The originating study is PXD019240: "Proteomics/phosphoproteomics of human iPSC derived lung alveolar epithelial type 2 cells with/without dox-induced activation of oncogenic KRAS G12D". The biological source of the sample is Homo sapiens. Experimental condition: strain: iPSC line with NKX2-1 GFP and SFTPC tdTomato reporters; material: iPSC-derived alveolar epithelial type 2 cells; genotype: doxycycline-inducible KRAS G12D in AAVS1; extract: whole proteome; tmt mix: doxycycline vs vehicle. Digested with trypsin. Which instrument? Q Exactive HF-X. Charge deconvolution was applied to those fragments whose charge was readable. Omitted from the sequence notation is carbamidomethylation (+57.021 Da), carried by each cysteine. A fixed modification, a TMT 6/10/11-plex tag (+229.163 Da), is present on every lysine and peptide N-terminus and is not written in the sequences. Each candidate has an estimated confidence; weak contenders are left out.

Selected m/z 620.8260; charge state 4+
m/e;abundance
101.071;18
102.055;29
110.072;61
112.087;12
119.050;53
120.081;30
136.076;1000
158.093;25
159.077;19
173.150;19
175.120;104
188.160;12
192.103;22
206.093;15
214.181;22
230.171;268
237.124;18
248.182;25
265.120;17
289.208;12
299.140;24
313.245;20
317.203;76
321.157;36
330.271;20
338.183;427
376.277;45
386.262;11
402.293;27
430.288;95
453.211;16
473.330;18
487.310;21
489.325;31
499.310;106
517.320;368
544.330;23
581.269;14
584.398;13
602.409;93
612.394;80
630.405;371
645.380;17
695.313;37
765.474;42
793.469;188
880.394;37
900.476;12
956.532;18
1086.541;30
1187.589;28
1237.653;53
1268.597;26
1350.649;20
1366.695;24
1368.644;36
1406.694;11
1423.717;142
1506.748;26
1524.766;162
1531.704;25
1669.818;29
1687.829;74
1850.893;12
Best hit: SISLYYTGEKGQNQDYR (99%)
PTMs: only the fixed ones
Calculated monoisotopic mass: 2479.2749 Da
Bond coverage: 15 of 16
Protein: Nucleolin (NCL, P19338)
Residues: 458-474
Species: Homo sapiens
Residues the ladder does not order: G11-Q12
Fragment matches: imm(Y) at 136.076, y2 at 338.183, b4 at 630.405, b3 at 517.320, whole tag at 230.171, b5 at 793.469, y11 at 1524.766, y10 at 1423.717, b3-H2O at 499.310, y1 at 175.120, b2 at 430.288, a4 at 602.409, b4-H2O at 612.394, b1 at 317.203, y12 at 1687.829, y8 at 1237.653, a5 at 765.474, y5 at 695.313, y7 at 880.394, y2-NH3 at 321.157, a3 at 489.325, imm(E) at 102.055, y12-H2O at 1669.818, a2 at 402.293, y11-H2O at 1506.748, y1-NH3 at 158.093, y9 at 1366.695, internal GEK at 544.330, internal EK at 487.310, internal TG at 159.077, imm(Q) at 101.071, internal YT-CO at 237.124, b6 at 956.532, internal TGEK at 645.380, internal YT at 265.120, y3 at 453.211, y4 at 581.269, a1 at 289.208, imm(R-NH3) at 112.087, y13 at 1850.893, y10-NH3 at 1406.694